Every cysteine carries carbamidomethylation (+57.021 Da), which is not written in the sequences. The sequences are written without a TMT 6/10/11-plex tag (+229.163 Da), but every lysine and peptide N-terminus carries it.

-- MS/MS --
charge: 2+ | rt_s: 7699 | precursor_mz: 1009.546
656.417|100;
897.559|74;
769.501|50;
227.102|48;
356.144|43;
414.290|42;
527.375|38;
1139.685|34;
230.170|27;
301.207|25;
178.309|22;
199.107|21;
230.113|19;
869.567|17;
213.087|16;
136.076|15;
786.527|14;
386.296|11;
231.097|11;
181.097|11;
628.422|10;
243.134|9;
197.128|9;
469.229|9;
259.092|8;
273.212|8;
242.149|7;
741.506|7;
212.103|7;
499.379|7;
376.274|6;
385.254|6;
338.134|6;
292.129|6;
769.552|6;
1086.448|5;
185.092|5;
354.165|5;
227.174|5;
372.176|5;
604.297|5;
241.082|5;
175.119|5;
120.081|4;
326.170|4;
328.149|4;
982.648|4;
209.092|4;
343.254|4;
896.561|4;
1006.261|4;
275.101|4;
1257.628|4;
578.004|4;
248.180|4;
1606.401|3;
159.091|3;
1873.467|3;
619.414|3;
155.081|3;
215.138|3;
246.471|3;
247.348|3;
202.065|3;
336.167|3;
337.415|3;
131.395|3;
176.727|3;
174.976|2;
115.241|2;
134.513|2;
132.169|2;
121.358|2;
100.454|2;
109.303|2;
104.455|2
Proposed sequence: ALLELQLEPEELYQT
P(correct): 50%
Other contenders: ALLELQLEPEEIYQT [50%]
Fragment assignments for the first candidate: b4 at 656.42; b6 at 897.56; b5 at 769.50; EP internal at 227.10; EPE internal at 356.14; b2 at 414.29; b3 at 527.38; b8 at 1139.69; tag ion at 230.17; b1 at 301.21; EP-CO internal at 199.11; y2-H2O at 230.11; a6 at 869.57; immonium Y at 136.08; a2 at 386.30; y2-NH3 at 231.10; a4 at 628.42; LE internal at 243.13; LEPE internal at 469.23; EE internal at 259.09; a1 at 273.21; LQ internal at 242.15; a5 at 741.51; a3 at 499.38; EPE-H2O internal at 338.13; YQ internal at 292.13; EEL-H2O internal at 354.17; LL internal at 227.17; EEL internal at 372.18; EE-H2O internal at 241.08; EP-H2O internal at 209.09; LE-CO internal at 215.14

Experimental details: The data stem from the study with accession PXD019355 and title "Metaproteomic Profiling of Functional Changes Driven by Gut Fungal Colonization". Source species: Mus musculus. The sample: material: jejunal tissue. The protease used was trypsin. These are HCD spectra acquired on Orbitrap Fusion Lumos.